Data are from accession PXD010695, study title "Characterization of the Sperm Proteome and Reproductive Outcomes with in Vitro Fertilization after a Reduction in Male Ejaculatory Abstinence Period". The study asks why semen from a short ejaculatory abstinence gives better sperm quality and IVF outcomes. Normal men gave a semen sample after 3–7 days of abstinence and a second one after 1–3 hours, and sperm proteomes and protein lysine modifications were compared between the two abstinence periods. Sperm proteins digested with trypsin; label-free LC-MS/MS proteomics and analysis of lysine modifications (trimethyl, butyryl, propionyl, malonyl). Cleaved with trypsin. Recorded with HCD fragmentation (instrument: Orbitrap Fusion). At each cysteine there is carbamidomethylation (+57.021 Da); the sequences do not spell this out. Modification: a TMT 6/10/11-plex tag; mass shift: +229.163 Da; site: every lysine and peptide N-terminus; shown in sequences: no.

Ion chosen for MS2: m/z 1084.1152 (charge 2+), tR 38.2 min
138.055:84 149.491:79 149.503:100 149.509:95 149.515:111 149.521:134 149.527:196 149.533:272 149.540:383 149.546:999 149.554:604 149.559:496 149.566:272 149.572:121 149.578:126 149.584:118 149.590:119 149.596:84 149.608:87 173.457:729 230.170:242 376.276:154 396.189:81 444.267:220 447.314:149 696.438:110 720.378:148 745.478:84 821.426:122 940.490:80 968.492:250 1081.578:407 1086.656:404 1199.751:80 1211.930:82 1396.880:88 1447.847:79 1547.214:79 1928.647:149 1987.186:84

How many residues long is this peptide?
Its length is 15 residues.

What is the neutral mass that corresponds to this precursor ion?
2166.216 Da, from (m/z − 1.00728) × 2.

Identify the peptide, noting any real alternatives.
VDFETFLPMLQAVAK
Match confidence: 0.99

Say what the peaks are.
1081.578: b7 | 1086.656: y8 | 968.492: b6 | 230.170: tag ion | 444.267: b2 | 376.276: y1 | 447.314: y2 | 720.378: b4 | 821.426: b5 | 745.478: y5 | 1199.751: y9 | 1447.847: y11

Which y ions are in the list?
y1, y2, y5, y8, y9 and y11.

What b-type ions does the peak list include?
b2, b4, b5, b6 and b7.